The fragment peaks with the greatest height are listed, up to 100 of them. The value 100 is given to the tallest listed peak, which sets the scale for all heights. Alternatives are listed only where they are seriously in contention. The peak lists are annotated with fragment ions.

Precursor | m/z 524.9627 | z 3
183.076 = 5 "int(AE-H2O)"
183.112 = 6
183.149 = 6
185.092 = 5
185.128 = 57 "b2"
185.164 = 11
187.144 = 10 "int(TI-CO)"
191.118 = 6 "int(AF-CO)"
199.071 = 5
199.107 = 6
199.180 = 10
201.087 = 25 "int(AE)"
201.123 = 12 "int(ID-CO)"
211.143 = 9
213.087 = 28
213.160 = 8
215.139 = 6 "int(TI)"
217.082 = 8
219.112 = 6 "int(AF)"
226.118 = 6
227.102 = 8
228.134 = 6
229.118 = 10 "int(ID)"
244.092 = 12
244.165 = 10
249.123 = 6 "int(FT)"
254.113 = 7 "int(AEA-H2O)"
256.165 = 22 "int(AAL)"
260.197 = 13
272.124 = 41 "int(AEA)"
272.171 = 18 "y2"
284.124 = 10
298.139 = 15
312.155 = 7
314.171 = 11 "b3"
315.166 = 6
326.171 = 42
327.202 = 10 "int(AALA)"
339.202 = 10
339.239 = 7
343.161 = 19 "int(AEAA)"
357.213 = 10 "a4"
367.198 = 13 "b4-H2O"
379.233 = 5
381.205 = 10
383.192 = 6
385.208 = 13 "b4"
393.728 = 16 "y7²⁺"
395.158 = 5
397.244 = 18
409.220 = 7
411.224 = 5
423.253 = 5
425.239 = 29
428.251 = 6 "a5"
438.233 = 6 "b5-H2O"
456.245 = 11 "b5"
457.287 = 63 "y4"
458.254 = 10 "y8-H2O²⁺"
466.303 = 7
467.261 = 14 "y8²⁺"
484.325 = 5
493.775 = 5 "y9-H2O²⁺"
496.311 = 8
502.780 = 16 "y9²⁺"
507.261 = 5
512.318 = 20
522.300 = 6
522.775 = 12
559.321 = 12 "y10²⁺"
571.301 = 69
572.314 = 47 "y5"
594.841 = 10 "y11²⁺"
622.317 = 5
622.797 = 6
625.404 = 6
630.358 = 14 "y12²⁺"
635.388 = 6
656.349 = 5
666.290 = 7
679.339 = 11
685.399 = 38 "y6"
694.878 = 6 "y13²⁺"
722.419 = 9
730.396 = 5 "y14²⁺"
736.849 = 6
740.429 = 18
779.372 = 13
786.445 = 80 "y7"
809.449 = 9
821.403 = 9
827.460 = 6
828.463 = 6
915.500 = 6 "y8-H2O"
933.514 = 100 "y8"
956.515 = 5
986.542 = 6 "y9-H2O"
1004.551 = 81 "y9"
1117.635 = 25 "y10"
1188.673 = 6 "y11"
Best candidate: LAEAALAFTIDGKPR [99%]
Molecular formula: C71H117N19O21
Error: -0.6 ppm
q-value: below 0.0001
Source protein: Threonine--tRNA ligase (thrS, Q8KAN0)
Protein positions: 40-54
Observed mass: 1571.866 Da
Order not fixed by the main ion series: G12-K13, P14-R15
Likely interfering peptide: LRLEIDSEPEELDRINR (4+), giving b4 512.318, b5 625.404, b6 740.429, b7 827.460

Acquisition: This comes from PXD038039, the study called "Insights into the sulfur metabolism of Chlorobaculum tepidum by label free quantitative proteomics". The sample was taken from Chlorobaculum tepidum TLS. Sample details: material: whole cell lysate; time: 20 hours post incubation. Digestion was done with trypsin. Spectra were acquired by HCD fragmentation.